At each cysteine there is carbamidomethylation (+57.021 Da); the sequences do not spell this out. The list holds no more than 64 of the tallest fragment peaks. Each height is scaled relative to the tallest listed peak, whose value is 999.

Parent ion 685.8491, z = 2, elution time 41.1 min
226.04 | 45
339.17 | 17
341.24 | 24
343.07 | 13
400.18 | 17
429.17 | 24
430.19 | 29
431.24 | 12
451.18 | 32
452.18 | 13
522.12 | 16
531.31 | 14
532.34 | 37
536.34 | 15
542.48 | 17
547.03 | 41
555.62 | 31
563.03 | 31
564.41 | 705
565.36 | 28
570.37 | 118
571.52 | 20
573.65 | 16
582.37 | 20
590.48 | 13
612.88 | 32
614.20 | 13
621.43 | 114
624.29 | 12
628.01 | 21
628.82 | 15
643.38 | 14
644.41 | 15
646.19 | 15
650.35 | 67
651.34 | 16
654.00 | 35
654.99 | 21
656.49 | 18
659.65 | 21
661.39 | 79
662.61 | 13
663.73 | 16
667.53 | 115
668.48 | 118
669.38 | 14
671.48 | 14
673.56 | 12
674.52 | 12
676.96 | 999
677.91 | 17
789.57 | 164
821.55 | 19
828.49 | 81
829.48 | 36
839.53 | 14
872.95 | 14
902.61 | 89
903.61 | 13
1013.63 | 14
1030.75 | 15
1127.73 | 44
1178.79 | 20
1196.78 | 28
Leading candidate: ENPQIKEEIDR 99%
Modifications: none | Elemental formula: C57H95N17O22 | Calculated monoisotopic mass: 1369.6838 Da | Precursor mass error: -0.1 ppm | Share of listed intensity explained: 64% | Backbone bonds with an ion: 8 of 10 | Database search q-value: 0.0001 | Protein's organism: Staphylococcus aureus | Measured neutral mass: 1369.684 Da | Order taken from the database: E8-D10
Assigned peaks: b2-H2O = 226.04 | b3 = 341.24 | b4-H2O = 451.18 | b4-H2O isotope = 452.18 | y4 = 532.34 | y9++ or b5-H2O = 564.41 | y10++ = 621.43 | y5 = 661.39 | parent-H2O++ = 676.96 | y6 = 789.57 | y7 = 902.61 | y7 isotope = 903.61 | y9 = 1127.73 | b10 = 1196.78

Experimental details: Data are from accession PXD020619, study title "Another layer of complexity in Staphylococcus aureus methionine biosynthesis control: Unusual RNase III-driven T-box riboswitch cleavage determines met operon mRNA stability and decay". Species of origin: Staphylococcus aureus subsp. aureus str. Newman. Protease for the digest: trypsin. Fragmentation = CID. Low-resolution MS/MS; allow 0.5 m/z on fragment masses.